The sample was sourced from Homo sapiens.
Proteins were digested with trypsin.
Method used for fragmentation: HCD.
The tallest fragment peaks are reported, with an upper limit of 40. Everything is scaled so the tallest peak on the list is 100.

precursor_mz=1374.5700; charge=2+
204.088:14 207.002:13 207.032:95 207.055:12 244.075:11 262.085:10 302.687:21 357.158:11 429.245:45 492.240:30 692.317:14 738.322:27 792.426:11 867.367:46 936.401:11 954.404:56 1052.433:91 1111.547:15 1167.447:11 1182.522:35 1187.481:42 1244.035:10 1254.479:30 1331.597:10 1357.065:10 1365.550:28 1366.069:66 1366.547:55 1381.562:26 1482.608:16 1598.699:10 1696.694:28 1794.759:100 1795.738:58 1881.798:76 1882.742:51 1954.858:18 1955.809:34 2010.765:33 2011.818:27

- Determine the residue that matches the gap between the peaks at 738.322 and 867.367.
  Difference 129.045, in line with glutamate (E) (residue mass 129.043).

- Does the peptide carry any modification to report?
  Yes, it carries carbamidomethylation on C1 and carbamidomethylation on C17.

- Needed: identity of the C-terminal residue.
  Arginine, R.

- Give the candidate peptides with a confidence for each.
  C[+57.0215]TLPEHESPSQDISDAC[+57.0215]EAESTER
Probability: 0.99
Other candidates: -

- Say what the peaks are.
  m/z 492.24: y4
m/z 692.32: y6 +AE
m/z 1052.43: y9 +AC[+57.0215]E
m/z 1167.45: y10 +D
m/z 1254.48: y11 +S
m/z 1482.61: y13 +DI
m/z 1794.76: y16 +PSQ
m/z 1881.80: y17 +S
m/z 1187.48: y21 2+
m/z 1244.04: y22 2+ +L
m/z 262.09: b2 +C[+57.0215]T
m/z 738.32: b6
m/z 867.37: b7 +E
m/z 954.40: b8 +S
m/z 1381.56: b12
m/z 1696.69: b15 +ISD
m/z 244.08: b2-H2O
m/z 357.16: b3-H2O
m/z 936.40: b8-H2O
m/z 1365.55: prec-H2O 2+
m/z 1366.07: prec-NH3 2+

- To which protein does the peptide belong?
  Leucine-rich repeat flightless-interacting protein 1 (LRRFIP1, Q32MZ4), residues 726 to 749.

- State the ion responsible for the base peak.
  The identity of the m/z 1794.759 peak is y16: the last 16 residues (PSQDISDACEAESTER), charge 1+.

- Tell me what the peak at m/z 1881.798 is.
  m/z 1881.798 is due to y17, that is, the last 17 residues (SPSQDISDACEAESTER), charge 1+.

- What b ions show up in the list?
  b2, b6, b7, b8, b12 and b15.